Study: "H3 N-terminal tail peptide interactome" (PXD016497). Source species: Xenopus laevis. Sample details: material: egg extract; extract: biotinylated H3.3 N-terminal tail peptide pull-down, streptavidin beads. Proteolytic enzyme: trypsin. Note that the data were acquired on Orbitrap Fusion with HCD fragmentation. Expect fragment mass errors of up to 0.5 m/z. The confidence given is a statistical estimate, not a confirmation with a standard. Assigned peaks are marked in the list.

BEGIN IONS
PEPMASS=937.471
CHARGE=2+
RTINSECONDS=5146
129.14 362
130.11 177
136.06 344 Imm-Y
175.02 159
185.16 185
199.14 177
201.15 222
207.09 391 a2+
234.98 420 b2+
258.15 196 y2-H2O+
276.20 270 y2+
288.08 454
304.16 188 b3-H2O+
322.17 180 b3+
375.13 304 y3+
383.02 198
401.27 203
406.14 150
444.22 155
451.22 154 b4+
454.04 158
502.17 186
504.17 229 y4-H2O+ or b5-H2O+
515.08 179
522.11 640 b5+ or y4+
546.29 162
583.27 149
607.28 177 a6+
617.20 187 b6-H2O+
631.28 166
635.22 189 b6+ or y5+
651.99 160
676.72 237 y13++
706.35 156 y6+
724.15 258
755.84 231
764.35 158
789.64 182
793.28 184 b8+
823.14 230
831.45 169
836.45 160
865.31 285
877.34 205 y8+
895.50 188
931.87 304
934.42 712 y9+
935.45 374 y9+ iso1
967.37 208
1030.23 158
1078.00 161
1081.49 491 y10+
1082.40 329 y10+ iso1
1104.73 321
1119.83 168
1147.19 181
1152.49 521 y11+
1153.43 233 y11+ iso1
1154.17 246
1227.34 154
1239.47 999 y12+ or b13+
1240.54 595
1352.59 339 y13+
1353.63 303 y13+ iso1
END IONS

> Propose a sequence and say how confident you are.
AYSEALSAFGNGALFVEK
ID confidence: confident

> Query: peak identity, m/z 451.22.
m/z 451.22: b4+, the first 4 residues (AYSE), charge 1+.

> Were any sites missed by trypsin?
Zero missed sites.

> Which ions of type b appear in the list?
b2, b3, b4 and b8.

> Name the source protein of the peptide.
Pyruvate carboxylase (LOC108715122, A0A1L8GCZ4), residues 220 to 237 (shared; other genes: 1).